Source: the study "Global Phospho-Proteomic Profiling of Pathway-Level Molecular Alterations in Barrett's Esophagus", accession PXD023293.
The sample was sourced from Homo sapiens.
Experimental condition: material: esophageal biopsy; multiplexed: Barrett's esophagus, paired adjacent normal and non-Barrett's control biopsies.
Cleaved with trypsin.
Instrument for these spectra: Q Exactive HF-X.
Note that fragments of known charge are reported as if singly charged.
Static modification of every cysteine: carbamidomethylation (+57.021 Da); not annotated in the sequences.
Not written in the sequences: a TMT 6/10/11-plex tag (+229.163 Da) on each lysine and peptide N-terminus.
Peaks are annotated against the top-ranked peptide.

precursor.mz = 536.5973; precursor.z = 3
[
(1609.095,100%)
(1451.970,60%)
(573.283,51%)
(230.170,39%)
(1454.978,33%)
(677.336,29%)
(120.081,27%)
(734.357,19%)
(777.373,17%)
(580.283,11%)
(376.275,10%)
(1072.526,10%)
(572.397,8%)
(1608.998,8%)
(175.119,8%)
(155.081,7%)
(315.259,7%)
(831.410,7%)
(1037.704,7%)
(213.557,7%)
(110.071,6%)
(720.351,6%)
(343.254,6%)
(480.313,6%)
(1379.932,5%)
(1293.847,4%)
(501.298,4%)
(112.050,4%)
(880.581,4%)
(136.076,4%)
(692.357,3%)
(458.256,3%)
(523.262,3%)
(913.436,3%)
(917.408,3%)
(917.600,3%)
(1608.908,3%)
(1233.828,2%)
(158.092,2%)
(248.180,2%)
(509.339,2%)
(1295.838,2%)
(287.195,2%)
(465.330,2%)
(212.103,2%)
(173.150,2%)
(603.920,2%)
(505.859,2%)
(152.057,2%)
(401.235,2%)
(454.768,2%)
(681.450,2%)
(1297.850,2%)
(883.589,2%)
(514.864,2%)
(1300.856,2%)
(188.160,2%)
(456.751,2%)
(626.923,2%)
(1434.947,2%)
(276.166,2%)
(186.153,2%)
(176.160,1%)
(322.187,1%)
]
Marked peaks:
mz,ion
120.081,Imm-F
158.092,y1-NH3
175.119,y1
212.103,int(GPG)
230.170,tag ion
287.195,b1
322.187,y2
401.235,b3
458.256,b4
523.262,y4
573.283,b5
580.283,y5
677.336,y6
692.357,a6
720.351,b6
734.357,y7
777.373,b7
831.410,y8
913.436,b9-H2O
Rank 1: GGGGN(deam)FGPGPGSNFR
Estimated confidence: 99%
Modified residues: deamidation on N5
Calculated mass: 1606.7691 Da
Share of listed intensity explained: 40%
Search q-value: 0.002
Protein match: Heterogeneous nuclear ribonucleoproteins A2/B1 (HNRNPA2B1, P22626)
Protein positions: 214-228
Order taken from the database: S12-N13